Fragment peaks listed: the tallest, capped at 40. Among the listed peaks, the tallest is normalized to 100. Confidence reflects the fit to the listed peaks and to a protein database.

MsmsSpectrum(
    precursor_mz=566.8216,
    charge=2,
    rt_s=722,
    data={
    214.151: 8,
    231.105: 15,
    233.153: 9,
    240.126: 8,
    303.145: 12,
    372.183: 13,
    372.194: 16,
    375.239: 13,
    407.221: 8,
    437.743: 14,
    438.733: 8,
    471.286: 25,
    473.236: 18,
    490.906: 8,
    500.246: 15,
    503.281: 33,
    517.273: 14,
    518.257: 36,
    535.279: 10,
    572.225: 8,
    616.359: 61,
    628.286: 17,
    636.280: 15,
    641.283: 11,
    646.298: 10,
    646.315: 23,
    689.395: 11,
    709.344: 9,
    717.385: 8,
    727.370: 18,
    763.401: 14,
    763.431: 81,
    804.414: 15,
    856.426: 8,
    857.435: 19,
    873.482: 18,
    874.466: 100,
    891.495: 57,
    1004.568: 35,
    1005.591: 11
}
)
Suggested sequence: [Carbamidomethyl]-ALQFLEQVK
Match probability: 75%
Precursor neutral mass: 1131.629 Da
Fragment ions: y4 at 503.281, y5 at 616.359, y6 at 763.431, y7 at 891.495, y8 at 1004.568, b4 at 517.273, y7-H2O at 873.482, y7-NH3 at 874.466, y7-NH3^2 at 437.743, b4-NH3 at 500.246, a2 at 214.151, internal-QFLE at 518.257

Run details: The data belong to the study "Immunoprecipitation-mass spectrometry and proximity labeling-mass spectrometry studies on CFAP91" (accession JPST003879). The origin of the sample is Mus musculus. Sample conditions: method: nanoLC-MS/MS, timsTOF Pro. Peptides were produced with trypsin as the protease.